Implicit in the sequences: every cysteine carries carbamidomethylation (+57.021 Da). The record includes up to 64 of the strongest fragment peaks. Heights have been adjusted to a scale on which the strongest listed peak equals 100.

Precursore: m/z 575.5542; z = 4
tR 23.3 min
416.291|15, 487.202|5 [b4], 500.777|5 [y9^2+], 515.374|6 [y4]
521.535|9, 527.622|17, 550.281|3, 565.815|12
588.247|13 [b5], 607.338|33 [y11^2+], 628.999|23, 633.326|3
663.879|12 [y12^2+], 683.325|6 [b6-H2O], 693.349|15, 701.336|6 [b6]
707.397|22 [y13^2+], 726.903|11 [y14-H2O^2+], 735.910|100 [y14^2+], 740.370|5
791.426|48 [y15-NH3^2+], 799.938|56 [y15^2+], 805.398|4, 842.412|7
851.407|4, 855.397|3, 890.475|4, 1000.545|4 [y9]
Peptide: TPQCTIQGSIGRPGDDTVLKR (0.99)
Mods: only the fixed ones
Chemical formula: C95H163N31O33S
Theoretical neutral mass: 2298.1750 Da
Precursor mass error: +5.5 ppm
Intensity explained: 72%
Bond coverage: 9 of 20
Measured neutral mass: 2298.188 Da

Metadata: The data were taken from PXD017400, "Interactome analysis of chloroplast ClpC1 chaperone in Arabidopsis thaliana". Taxon: Arabidopsis thaliana. Sample conditions: material: rosette leaf, StrepTactin affinity eluate. Protease used: trypsin. The experiment used Q Exactive as its mass spectrometer.